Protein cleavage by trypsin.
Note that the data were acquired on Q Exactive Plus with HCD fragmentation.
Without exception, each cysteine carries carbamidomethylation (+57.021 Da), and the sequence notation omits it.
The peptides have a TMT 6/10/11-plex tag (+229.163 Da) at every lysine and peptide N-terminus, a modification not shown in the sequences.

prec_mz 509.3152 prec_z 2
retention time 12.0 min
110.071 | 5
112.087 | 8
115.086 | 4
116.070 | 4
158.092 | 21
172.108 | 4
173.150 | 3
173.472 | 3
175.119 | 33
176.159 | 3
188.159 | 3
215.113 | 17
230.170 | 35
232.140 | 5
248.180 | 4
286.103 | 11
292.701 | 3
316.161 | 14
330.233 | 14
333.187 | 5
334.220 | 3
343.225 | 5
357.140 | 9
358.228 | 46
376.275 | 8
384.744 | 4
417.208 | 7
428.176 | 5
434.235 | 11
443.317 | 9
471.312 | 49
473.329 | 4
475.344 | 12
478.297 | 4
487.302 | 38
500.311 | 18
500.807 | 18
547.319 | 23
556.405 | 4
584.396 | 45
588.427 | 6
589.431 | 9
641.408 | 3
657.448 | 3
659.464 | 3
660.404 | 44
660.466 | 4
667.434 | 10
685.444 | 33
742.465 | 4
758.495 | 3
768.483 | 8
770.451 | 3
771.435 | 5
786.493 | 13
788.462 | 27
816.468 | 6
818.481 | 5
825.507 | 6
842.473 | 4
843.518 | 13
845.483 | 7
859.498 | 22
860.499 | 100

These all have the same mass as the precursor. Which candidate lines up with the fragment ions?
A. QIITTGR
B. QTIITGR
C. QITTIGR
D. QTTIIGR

Choice A, QIITTGR.

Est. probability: 0.99
What each peak is: 112.09 = imm R-NH3; 158.09 = y1-NH3; 175.12 = y1; 215.11 = y2-NH3; 230.17 = intact tag; 232.14 = y2; 316.16 = y3-NH3; 330.23 = a1; 333.19 = y3; 358.23 = b1; 417.21 = y4-NH3; 434.24 = y4; 443.32 = a2; 471.31 = b2; 500.31 = precursor-H2O^2+; 500.81 = precursor-NH3^2+; 547.32 = y5; 556.41 = a3; 584.40 = b3; 657.45 = a4; 660.40 = y6; 667.43 = b4-H2O; 685.44 = b4; 758.50 = a5; 768.48 = b5-H2O; 786.49 = b5; 825.51 = b6-H2O; 843.52 = b6